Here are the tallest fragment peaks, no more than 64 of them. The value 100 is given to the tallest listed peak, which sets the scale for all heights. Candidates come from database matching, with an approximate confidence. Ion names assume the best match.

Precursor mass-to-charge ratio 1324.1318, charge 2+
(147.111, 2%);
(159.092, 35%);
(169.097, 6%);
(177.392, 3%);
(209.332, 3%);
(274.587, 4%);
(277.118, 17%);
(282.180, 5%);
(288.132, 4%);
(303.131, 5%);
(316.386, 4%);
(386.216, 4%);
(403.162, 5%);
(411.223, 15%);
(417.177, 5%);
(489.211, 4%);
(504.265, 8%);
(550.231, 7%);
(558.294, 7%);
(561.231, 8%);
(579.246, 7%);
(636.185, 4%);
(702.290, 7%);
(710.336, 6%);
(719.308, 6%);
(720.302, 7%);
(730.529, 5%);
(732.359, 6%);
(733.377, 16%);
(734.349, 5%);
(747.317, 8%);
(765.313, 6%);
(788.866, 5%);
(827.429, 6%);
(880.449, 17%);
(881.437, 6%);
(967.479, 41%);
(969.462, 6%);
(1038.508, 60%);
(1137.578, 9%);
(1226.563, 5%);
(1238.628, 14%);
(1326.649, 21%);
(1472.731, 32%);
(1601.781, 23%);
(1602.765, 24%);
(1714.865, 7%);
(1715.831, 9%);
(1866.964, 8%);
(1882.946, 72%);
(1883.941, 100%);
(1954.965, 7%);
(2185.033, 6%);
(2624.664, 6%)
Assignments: y1 +K (147.111), y4 +DLE (504.265), y6 +TQ (733.377), y7 +F (880.449), y8 +S (967.479), y9 +A (1038.508), y10 +V (1137.578), y11 +T (1238.628), y13 +FS (1472.731), y14 +E (1601.781), y15 +L (1714.865), y17 +PA (1882.946), y21 (2185.033), b2 +FE (277.118), b4 +WS (550.231), b7 +GSA (765.313), b7-H2O (747.317), AP internal (169.097), PAL internal (282.180), SGSA internal (303.131), EWS internal (403.162), PALE internal (411.223), PALEF internal (558.294), immonium W (159.092), y17 isotope (1883.941)
Candidate: FEWSGSAPALEFSTVASFTQDLEK
Certainty: 99%
Formula: C121H175N27O40
Monoisotopic mass: 2646.2490 Da
Error: +0.0 ppm
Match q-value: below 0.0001

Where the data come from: The sample: organism: Bdellovibrio bacteriovorus; material: cells; extract: whole cell extract; method: Q Exactive, HCD, 120 min gradient. Digest: trypsin. Fragmentation by HCD.